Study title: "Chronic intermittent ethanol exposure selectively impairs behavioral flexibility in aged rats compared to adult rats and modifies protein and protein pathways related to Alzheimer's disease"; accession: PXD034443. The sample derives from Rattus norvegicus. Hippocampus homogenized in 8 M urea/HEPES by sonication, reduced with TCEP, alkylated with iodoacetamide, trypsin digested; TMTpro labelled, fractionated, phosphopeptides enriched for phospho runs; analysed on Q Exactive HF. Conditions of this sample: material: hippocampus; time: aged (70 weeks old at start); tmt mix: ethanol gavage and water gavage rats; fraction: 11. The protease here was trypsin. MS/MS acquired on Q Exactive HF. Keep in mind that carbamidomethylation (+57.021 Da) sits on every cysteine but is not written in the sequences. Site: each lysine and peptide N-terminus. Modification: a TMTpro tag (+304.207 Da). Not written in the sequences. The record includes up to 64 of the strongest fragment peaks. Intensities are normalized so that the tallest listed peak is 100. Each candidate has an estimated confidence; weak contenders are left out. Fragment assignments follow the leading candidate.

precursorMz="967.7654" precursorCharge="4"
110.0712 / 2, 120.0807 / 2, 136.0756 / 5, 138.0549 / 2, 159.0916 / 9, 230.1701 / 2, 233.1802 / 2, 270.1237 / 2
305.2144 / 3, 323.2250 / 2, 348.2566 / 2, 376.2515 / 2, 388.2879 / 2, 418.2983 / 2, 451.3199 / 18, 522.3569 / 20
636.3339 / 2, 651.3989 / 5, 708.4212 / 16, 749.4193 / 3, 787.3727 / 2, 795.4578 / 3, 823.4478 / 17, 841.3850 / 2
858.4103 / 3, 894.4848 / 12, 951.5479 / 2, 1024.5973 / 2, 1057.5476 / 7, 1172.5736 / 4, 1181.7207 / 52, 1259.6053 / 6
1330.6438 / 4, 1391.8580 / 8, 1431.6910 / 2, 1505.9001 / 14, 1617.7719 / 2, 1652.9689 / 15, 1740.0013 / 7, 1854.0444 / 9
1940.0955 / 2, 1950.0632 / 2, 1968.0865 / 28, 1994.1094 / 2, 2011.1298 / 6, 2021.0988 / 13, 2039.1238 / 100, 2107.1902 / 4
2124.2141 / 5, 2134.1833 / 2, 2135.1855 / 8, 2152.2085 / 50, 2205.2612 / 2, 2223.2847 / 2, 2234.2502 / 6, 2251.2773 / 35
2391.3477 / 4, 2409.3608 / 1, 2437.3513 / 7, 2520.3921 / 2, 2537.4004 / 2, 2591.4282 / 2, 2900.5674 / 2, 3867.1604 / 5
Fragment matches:
120.08  imm. F
136.08  imm. Y
159.09  imm. W
305.21  cleaved tag
348.26  a1
376.25  b1
451.32  y1
522.36  y2
636.33  b3
651.40  y3
708.42  y4
749.42  b4
823.45  y5
894.48  y6
1057.55  y7
1172.57  y8
1181.72  b5
1259.61  y9
1330.64  y10
1391.86  b7
1431.69  y11
1505.90  b8
1617.77  y12
1652.97  b9
1740.00  b10
1854.04  b11
1940.10  a12
1950.06  b12-H2O
1968.09  b12
2011.13  a13
2021.10  b13-H2O
2039.12  b13
2124.21  a14
2134.18  b14-H2O
2135.19  b14-NH3
2152.21  b14
2223.28  a15
2234.25  b15-NH3
2251.28  b15
2409.36  a16
2437.35  b16
2520.39  b17-H2O
2591.43  b18-H2O
What it could be:
- AMELKPLNFSNNALVWTASDYADGEAK (confidence 0.99)
Elemental formula: C155[13C]21H274N36[15N]6O52S
Intensity explained: 91%
Bonds covered: 24 of 26
Order taken from the database: M2-E3, P6-L7